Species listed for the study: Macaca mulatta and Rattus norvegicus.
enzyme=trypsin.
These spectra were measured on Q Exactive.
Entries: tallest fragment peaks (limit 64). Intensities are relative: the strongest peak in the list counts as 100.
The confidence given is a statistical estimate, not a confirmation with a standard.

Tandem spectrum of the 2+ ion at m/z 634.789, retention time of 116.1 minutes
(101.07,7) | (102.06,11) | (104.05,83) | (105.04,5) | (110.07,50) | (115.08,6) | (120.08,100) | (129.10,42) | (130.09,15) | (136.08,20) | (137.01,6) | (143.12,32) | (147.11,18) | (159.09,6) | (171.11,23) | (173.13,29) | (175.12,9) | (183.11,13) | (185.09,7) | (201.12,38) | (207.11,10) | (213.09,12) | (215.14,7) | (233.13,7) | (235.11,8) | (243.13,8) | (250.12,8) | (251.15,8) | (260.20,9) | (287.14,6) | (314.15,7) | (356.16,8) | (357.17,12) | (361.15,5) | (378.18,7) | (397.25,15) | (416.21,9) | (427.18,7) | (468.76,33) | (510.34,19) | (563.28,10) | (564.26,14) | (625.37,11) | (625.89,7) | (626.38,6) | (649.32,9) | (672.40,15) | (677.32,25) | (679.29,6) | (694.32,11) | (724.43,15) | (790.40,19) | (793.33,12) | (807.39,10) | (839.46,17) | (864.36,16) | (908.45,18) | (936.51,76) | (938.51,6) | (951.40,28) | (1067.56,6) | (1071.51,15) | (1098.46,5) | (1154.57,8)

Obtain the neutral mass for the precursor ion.
Result 1267.563 Da; calc: (m/z − 1.00728) × 2.

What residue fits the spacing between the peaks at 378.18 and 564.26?
The gap comes to 186.08. The residue that fits is tryptophan (W), residue mass 186.08.

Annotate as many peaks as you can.
120.08 (immonium F); 129.10 (y1-H2O); 143.12 (a2); 951.40 (y8); 171.11 (b2); 147.11 (y1); 864.36 (y7); 130.09 (y1-NH3); 564.26 (y4); 793.33 (y6); 250.12 (y2); 378.18 (y3); 101.07 (immonium Q); 679.29 (y5); 159.09 (immonium W); 1098.46 (y9); 361.15 (y3-NH3)

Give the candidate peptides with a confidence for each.
  GLFSANDWQCK (confidence 99%)

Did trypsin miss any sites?
None present.

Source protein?
Zinc finger Ran-binding domain-containing protein 2 (Zranb2, O35986, Rattus norvegicus), residues 62 to 72; it is shared, with other genes numbering 3.